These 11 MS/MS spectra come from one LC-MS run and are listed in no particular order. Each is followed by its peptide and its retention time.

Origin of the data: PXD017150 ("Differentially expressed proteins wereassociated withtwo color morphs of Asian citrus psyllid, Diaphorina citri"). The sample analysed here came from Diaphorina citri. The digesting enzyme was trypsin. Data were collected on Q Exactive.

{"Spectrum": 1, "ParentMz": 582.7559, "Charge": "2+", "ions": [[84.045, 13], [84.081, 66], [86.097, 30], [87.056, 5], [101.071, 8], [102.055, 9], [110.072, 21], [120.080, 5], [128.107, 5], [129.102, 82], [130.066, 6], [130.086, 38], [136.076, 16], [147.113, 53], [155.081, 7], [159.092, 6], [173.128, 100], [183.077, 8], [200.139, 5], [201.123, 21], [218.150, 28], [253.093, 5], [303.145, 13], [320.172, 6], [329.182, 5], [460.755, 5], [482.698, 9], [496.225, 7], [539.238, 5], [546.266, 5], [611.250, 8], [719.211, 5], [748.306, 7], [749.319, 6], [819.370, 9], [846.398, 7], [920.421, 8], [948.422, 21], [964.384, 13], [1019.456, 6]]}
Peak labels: y1+ 147.113; y4+ 496.225; y5+ 611.250; y6+ 748.306; y8+ 964.384; y8++ 482.698; y9++ 539.238; b2+ 201.123; y1-H2O+ 129.102; y1-NH3+ 130.086; a2+ 173.128; HD internal 253.093; immonium K-NH3 84.081; immonium L/I 86.097; immonium H 110.072
Peptide call: SIDTHDTC[Methylthio]VK - confident
Eluted at 17.0 min

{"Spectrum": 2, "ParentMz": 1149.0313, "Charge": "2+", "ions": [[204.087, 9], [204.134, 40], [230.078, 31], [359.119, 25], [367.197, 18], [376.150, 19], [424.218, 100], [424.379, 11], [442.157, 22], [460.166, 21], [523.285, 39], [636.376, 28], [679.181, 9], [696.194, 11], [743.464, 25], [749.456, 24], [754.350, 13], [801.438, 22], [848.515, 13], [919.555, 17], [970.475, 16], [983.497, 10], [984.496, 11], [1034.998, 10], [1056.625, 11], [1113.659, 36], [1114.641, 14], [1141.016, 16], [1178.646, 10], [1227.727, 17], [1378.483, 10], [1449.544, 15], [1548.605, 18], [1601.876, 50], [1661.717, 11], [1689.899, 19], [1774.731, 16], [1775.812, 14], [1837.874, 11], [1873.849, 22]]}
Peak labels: y2+ 204.134; y3+ 367.197; y4+ 424.218; y5+ 523.285; y6+ 636.376; y7+ 749.456; y8+ 848.515; y9+ 919.555; y10+ 1056.625; y11+ 1113.659; y15+ 1601.876; y15++ 801.438; y17+ 1837.874; b2+ 230.078; b3+ 359.119; b4+ 460.166; b6+ 696.194; b12+ 1378.483; b13+ 1449.544; b14+ 1548.605; b15+ 1661.717; b17+ 1873.849; b4-H2O+ 442.157; b6-NH3+ 679.181; PYD internal 376.150
Peptide call: NDETC[Methylthio]SPYDLGHAVLLVGYGK - confident
Eluted at 68.7 min

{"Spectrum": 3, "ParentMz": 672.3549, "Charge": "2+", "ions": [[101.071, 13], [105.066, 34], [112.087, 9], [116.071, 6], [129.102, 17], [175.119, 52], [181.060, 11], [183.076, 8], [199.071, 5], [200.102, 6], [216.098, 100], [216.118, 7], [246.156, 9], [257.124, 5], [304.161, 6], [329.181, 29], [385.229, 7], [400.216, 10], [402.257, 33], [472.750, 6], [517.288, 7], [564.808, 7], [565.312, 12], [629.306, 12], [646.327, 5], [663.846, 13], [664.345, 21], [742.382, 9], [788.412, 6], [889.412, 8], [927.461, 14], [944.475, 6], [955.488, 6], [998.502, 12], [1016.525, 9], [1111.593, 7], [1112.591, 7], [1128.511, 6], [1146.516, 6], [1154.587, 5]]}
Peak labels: y1+ 175.119; y3+ 402.257; y4+ 517.288; y5+ 646.327; y8++ 472.750; y10++ 564.808; b2+ 216.098; b3+ 329.181; b4+ 400.216; y3-NH3+ 385.229; y5-NH3+ 629.306; y6-NH3+ 742.382; y8-NH3+ 927.461; y9-NH3+ 998.502; y10-NH3+ 1111.593; b2-NH3+ 199.071; prec-NH3++ 663.846; AGQ internal 257.124; immonium Q 101.071; immonium R-NH3 112.087; y10-NH3+ M+1 1112.591
Peptide call: SQLAGQLEDARR - confident
Eluted at 19.6 min

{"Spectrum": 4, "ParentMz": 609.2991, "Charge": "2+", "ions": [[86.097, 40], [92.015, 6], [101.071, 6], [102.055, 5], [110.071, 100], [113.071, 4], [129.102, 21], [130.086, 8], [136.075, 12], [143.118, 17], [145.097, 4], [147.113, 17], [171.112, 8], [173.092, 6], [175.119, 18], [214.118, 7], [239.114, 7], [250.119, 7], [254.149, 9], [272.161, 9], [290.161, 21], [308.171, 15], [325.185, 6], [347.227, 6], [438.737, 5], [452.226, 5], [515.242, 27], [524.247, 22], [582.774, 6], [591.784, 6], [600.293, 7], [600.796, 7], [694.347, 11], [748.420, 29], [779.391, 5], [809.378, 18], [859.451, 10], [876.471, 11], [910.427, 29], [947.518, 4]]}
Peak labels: y1+ 175.119; y3+ 452.226; y5+ 694.347; y6+ 809.378; y7+ 910.427; b2+ 171.112; b3+ 308.171; b5+ 524.247; y8-H2O++ 515.242; b3-H2O+ 290.161; a2+ 143.118; prec-H2O++ 600.293; HT internal 239.114; immonium L/I 86.097; immonium E 102.055; immonium H 110.071; immonium Y 136.075; prec-H2O++ M+1 600.796
Peptide call: GLHTDEINYR - confident
Eluted at 20.3 min

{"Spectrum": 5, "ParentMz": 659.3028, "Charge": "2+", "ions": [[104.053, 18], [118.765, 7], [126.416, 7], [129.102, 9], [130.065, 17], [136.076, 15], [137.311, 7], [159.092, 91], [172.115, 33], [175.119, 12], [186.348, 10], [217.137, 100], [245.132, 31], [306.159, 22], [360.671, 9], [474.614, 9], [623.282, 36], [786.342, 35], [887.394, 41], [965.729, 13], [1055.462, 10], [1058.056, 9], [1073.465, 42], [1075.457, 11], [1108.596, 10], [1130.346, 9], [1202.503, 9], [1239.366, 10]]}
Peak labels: y1+ 175.119; y2+ 306.159; y5+ 623.282; y6+ 786.342; y7+ 887.394; y8+ 1073.465; b2+ 245.132; y8-H2O+ 1055.462; a2+ 217.137; immonium M 104.053; immonium Y 136.076; immonium W 159.092
Peptide call: MIWTYTSEMR - confident
Eluted at 46.8 min

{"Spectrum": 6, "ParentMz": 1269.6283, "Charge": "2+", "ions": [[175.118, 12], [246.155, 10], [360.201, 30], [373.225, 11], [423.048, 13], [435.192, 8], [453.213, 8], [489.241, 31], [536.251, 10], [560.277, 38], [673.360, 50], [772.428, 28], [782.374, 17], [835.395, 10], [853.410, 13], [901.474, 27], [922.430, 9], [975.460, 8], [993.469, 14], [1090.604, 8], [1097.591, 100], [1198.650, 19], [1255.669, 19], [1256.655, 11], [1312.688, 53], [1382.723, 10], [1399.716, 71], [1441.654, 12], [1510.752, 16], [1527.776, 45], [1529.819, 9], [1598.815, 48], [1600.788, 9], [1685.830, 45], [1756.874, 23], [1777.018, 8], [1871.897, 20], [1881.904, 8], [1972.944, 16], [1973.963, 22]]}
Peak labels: y1+ 175.118; y2+ 246.155; y3+ 360.201; y4+ 489.241; y5+ 560.277; y6+ 673.360; y7+ 772.428; y8+ 901.474; y10+ 1097.591; y11+ 1198.650; y12+ 1255.669; y13+ 1312.688; y14+ 1399.716; y15+ 1527.776; y16+ 1598.815; y17+ 1685.830; y18+ 1756.874; y19+ 1871.897; y20+ 1972.944; b7+ 782.374; b8+ 853.410; b15+ 1441.654; y15-NH3+ 1510.752; b8-H2O+ 835.395; b9-H2O+ 922.430; b10-H2O+ 993.469; GTFF internal 453.213; y20+ M+1 1973.963
Peptide call: IGTFFTDASAQSGGTPVEVLAENAR - confident
Eluted at 66.1 min

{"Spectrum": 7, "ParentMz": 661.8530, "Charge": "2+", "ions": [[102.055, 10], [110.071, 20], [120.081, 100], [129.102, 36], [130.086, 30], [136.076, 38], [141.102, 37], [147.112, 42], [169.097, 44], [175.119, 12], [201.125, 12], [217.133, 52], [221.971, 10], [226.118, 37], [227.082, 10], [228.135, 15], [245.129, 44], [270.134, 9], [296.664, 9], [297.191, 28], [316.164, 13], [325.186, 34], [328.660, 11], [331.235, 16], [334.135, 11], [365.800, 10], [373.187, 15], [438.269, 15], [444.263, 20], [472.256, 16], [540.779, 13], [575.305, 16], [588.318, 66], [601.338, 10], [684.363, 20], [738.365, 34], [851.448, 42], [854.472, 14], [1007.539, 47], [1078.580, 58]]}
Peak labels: y1+ 147.112; y3+ 331.235; y5+ 575.305; y6+ 738.365; y7+ 851.448; y9+ 1007.539; y10+ 1078.580; y11++ 588.318; b2+ 245.129; b3+ 316.164; b4+ 373.187; b5+ 472.256; y1-H2O+ 129.102; y1-NH3+ 130.086; a2+ 217.133; a5+ 444.263; PA-CO internal 141.102; PA internal 169.097; PAG internal 226.118; AGV internal 228.135; PAGV internal 325.186; PAGVL internal 438.269; PAGVLY internal 601.338; immonium E 102.055; immonium F 120.081; immonium Y 136.076
Peptide call: FPAGVLYEDAIK - confident
Eluted at 51.5 min

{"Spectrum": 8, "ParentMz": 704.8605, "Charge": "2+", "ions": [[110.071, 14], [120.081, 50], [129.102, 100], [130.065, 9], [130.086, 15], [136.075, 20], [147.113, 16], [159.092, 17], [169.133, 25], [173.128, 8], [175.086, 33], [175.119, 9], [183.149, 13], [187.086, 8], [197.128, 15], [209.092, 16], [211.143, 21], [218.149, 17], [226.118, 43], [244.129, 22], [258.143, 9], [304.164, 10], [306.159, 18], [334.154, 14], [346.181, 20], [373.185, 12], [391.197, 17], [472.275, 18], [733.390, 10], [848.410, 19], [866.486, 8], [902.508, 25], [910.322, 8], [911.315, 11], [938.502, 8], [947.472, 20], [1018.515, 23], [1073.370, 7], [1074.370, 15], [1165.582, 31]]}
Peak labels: y1+ 147.113; y2+ 218.149; y6+ 733.390; y7+ 848.410; y8+ 947.472; y9+ 1018.515; y10+ 1165.582; b2+ 244.129; b3+ 391.197; y1-H2O+ 129.102; y1-NH3+ 130.086; b2-H2O+ 226.118; b3-H2O+ 373.185; immonium F 120.081; immonium W 159.092
Peptide call: DKFAVDWTEVAK - confident
Eluted at 46.3 min

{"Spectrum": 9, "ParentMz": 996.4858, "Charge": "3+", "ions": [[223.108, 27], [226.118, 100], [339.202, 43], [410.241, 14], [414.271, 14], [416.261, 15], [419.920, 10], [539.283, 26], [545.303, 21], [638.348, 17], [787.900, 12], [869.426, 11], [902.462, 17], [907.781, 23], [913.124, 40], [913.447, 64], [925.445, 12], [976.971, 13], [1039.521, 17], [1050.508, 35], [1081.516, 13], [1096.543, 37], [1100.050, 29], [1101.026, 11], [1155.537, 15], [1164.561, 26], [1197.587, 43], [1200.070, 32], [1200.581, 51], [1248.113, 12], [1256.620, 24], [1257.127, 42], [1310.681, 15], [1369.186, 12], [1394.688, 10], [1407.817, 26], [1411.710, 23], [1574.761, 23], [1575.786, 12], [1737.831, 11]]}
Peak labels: y4+ 416.261; y5+ 545.303; y8+ 902.462; y9+ 1039.521; y10+ 1096.543; y11+ 1197.587; y12+ 1310.681; y13+ 1411.710; y14+ 1574.761; y14++ 787.900; y15+ 1737.831; y15++ 869.426; y17++ 976.971; y18++ 1050.508; y19++ 1100.050; y21++ 1200.070; y22++ 1256.620; y24++ 1369.186; y24+++ 913.124; b20++ 1164.561; y13-NH3+ 1394.688; y22-NH3++ 1248.113; b20-H2O++ 1155.537; a2+ 223.108; PQ internal 226.118; PQL internal 339.202; PQLA internal 410.241; PQLAE internal 539.283; PQLAEV internal 638.348; y21++ M+1 1200.581; y22++ M+1 1257.127
Peptide call: SYPQLAEVFSQYYTLTGHELDEAIGR - confident
Eluted at 87.4 min

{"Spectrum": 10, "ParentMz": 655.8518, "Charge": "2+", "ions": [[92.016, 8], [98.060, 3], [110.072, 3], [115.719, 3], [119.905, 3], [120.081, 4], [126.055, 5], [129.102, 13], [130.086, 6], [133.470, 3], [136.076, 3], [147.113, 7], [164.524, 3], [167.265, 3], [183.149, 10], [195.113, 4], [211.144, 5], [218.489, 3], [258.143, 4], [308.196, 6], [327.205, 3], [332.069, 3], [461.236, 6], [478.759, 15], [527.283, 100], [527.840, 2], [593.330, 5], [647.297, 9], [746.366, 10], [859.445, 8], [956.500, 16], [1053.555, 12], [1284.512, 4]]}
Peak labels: y1+ 147.113; y5+ 461.236; y7+ 647.297; y8+ 746.366; y9+ 859.445; y10+ 956.500; y10++ 478.759; y11+ 1053.555; y11++ 527.283; b3+ 258.143; y1-H2O+ 129.102; y1-NH3+ 130.086; IP-CO internal 183.149; PP internal 195.113; IP internal 211.144; IPP internal 308.196; PPLVAD internal 593.330
Peptide call: SGIPPLVADGAGEK - confident
Eluted at 36.4 min

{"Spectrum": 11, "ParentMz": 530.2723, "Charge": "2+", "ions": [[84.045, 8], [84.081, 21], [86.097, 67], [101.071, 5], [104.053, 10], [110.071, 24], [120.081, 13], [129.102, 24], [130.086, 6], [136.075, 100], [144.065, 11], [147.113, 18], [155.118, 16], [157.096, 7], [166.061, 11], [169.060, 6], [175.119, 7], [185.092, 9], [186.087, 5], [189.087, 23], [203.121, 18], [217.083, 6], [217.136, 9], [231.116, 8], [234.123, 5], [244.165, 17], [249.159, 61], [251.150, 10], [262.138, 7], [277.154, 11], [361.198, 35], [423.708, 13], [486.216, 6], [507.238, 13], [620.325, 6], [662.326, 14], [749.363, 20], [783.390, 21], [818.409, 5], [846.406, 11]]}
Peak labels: y1+ 147.113; y2+ 262.138; y5+ 507.238; y6+ 620.325; y7+ 783.390; b2+ 277.154; y1-H2O+ 129.102; y1-NH3+ 130.086; a2+ 249.159; TD-CO internal 189.087; TD internal 217.083; immonium K-NH3 84.081; immonium L/I 86.097; immonium Y 136.075
Peptide call: YIYLSGTDK - confident
Eluted at 27.2 min